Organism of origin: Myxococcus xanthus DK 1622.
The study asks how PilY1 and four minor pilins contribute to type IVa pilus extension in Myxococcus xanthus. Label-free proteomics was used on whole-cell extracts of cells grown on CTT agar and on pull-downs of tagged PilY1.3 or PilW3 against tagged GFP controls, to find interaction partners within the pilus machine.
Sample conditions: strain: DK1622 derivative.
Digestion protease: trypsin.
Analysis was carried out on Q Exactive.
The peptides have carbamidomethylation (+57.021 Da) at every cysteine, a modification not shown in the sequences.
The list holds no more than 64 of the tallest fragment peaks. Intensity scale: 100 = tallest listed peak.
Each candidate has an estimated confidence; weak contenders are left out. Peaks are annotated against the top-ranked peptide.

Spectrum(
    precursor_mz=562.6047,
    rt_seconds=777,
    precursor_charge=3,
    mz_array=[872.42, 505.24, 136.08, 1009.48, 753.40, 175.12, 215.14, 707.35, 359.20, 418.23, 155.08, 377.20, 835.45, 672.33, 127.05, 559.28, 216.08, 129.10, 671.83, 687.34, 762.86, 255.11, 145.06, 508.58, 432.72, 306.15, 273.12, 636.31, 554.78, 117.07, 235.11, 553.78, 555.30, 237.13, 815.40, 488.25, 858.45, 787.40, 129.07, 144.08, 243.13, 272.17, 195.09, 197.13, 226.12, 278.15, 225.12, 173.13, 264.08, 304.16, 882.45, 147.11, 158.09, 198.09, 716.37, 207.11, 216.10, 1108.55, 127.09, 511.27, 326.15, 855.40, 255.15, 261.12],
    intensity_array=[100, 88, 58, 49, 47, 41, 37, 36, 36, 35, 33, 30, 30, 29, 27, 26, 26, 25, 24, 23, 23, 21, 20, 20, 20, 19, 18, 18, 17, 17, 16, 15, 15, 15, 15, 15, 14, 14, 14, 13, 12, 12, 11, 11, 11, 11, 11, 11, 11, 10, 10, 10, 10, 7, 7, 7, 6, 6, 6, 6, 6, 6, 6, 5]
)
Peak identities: 872.42 is y8+, 505.24 is y9++, 136.08 is imm Y, 1009.48 is y9+, 175.12 is y1+, 707.35 is y13++, 359.20 is y3+, 672.33 is y12++ iso1, 127.05 is b2-H2O+, 559.28 is y5+, 671.83 is y12++, 687.34 is y6+, 762.86 is y14-NH3++, 255.11 is b3-H2O+, 145.06 is b2+, 306.15 is int. AAY, 273.12 is b3+, 636.31 is y11++, 554.78 is y10++, 117.07 is a2+, 235.11 is int. AY, 237.13 is int. VH, 815.40 is y7+, 488.25 is y4+, 272.17 is y2+, 195.09 is int. HG, 158.09 is y1-NH3+, 198.09 is int. SQ-H2O, 207.11 is int. AY-CO, 216.10 is int. SQ, 1108.55 is y10+, 326.15 is b4-H2O+, 855.40 is y8-NH3+, 255.15 is y2-NH3+
Candidate sequences:
- GSQAAYVHGQQAESPR, probability 0.99
PTMs: none
Formula: C70H108N24O25
Calculated mass: 1684.7917 Da
Precursor mass error: +0.3 ppm
Share of listed intensity explained: 61%
Bonds covered: 14 of 15
Protein: histidine kinase (hsfB, Q1D1F8)
Location: 2-17
Species: Myxococcus xanthus